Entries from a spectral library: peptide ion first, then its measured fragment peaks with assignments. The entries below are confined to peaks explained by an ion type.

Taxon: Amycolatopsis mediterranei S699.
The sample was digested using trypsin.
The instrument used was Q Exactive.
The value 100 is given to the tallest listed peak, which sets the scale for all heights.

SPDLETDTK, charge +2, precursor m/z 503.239
70.0657 87 imm. P
74.0606 16 imm. T
84.0448 20 imm. E-H2O
84.0813 29 imm. K-NH3
86.0968 34 imm. L/I
88.0397 10 imm. D
102.0555 12 imm. E
129.1022 51 y1-H2O+
130.0862 17 y1-NH3+
147.1127 36 y1+
157.0967 63 a2+
185.0919 44 b2+
199.0706 12 int TD-H2O
201.1229 15 int DL-CO
213.0867 33 int PD
217.0816 44 int TD
229.1183 8 int DL
230.1496 12 y2-H2O+
248.1600 100 y2+
282.1062 14 b3-H2O+
300.1183 45 b3+
326.1702 7 int PDL
328.1134 21 int ETD-H2O
346.1237 15 int ETD
363.1863 9 y3+
385.2089 8 a4+
413.2012 15 b4+
459.7235 80 y8++
464.2348 22 y4+
542.2449 8 b5+
575.2631 9 y5-H2O+
593.2769 35 y5+
671.2879 13 int PDLETD
706.3607 36 y6+
821.3874 68 y7+
Confidence: confident, 99%

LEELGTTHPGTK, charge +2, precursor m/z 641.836
102.0550 9 imm. E
110.0714 12 imm. H
129.1019 9 y1-H2O+
130.0863 3 y1-NH3+
147.1124 7 y1+
215.1385 85 a2+
225.1240 2 b2-H2O+
235.1183 9 int HP
243.1333 100 b2+
259.0923 14 int EE
305.1798 3 y3+
354.1651 6 b3-H2O+
372.1751 50 b3+
384.2218 7 y4-H2O+
397.1832 6 int GTTH
399.7105 2 y8++
402.2337 67 y4+
457.2606 2 a4+
485.2588 2 b4+
539.2955 9 y5+
741.3839 8 y7+
780.3938 6 y8-H2O+
798.4082 50 y8+
911.4915 14 y9+
1040.5314 12 y10+
Confidence: confident, 99%

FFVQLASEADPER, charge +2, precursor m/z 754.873
120.0808 40 imm. F
175.1192 17 y1+
185.0924 3 int DP-CO
213.0869 19 int DP
214.1535 3 int QL-CO
219.1487 7 int FV-CO
228.1337 23 int VQ
242.1488 7 int QL
247.1438 2 int FV
267.1488 56 a2+
295.1435 76 b2+
341.2195 3 int VQL
375.2037 11 int FVQ
394.2142 13 b3+
401.2131 100 y3+
516.2409 3 y4+
522.2676 3 b4+
549.2625 8 y10-H2O++
587.2783 13 y5+
635.3507 6 b5+
716.3231 11 y6+
803.3532 41 y7+
874.3886 69 y8+
987.4725 52 y9+
1097.5103 3 y10-H2O+
1098.5054 8 y10-NH3+
1115.5376 28 y10+
1214.6006 18 y11+
Confidence: confident, 99%

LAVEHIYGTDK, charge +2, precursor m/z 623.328
86.0968 81 imm. L/I
110.0713 49 imm. H
129.1022 53 y1-H2O+
130.0858 20 y1-NH3+
136.0756 8 imm. Y
143.1176 13 int AV-CO
147.1125 32 y1+
157.1331 54 a2+
171.1122 12 int AV
185.1281 100 b2+
201.1230 12 int VE-CO
229.1177 10 int VE
251.1493 11 int HI
262.1399 17 y2+
267.1083 11 int EH
277.1559 9 int IY
284.1966 19 b3+
363.1882 10 y3+
380.1940 9 int EHI
417.2097 35 y7++
420.2072 27 y4+
472.7268 14 y8-H2O++
479.2585 8 int VEHI
481.7294 16 y8++
531.2654 44 y9++
550.3016 32 b5+
566.7838 47 y10++
583.2687 65 y5+
614.3159 20 precursor-H2O++
635.3876 8 a6+
663.3807 26 b6+
696.3551 48 y6+
826.4389 13 b7+
833.4131 62 y7+
944.4507 12 y8-H2O+
962.4550 55 y8+
1061.5232 37 y9+
1099.5370 8 b10+
1132.5648 16 y10+
Confidence: confident, 99%

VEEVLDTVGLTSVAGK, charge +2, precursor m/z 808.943
185.1652 4 int VL-CO
201.1231 43 a2+
204.1338 15 y2+
211.1075 4 b2-H2O+
213.1607 4 int VL
228.1331 10 int VAG
229.1182 79 b2+
259.0926 11 int EE
275.1711 25 y3+
330.1662 4 a3+
340.1526 4 b3-H2O+
358.1602 100 b3+
374.2367 6 y4+
429.2341 16 a4+
457.2267 26 b4+
461.2705 17 y5+
471.2443 15 int EEVL
542.3177 3 a5+
562.3202 23 y6+
570.3047 5 b5+
675.3989 11 y7+
732.4244 62 y8+
768.3748 4 b7-H2O+
831.4877 25 y9+
932.5374 25 y10+
1047.5708 68 y11+
1160.6521 62 y12+
1259.7167 13 y13+
1388.7563 10 y14+
Confidence: confident, 99%